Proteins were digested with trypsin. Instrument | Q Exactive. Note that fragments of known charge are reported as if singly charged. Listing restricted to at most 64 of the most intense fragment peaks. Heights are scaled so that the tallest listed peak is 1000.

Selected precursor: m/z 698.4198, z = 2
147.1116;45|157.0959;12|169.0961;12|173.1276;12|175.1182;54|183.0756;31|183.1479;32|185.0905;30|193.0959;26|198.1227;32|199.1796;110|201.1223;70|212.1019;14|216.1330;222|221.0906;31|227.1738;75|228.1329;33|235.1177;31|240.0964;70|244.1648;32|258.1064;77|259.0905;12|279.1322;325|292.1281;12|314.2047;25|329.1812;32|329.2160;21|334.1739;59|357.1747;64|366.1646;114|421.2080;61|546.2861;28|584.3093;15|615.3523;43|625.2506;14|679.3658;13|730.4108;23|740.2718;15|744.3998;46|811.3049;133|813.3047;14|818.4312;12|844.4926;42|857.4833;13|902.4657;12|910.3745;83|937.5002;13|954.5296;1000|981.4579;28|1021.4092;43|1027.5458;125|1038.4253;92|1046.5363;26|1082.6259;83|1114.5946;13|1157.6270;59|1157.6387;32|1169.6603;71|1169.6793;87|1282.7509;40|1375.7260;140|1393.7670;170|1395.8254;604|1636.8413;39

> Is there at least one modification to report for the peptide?
Negative.

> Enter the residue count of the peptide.
13 residues in total.

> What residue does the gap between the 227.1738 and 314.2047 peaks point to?
Gap: 87.0309 | Match: serine (S) | Residue mass: 87.0320

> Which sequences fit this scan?
ILSKPIEVQVGGR (99%)

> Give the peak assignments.
175.1182: y1
615.3523: y6
744.3998: y7
857.4833: y8
954.5296: y9
1082.6259: y10
1169.6603: y11
1282.7509: y12
227.1738: b2
314.2047: b3
937.5002: y9-17
199.1796: a2
1395.8254: p
329.2160: internal LSK
357.1747: internal EVQ

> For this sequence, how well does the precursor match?
Calculated m/z: 698.4196; error: +0.4 ppm.

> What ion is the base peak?
Ion y9 is the peak at m/z 954.5296: the last 9 residues (PIEVQVGGR), charge 1+.

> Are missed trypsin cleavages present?
Zero.

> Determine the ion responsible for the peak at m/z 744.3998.
The peak at m/z 744.3998 comes from y7, that is, the last 7 residues (EVQVGGR), charge 1+.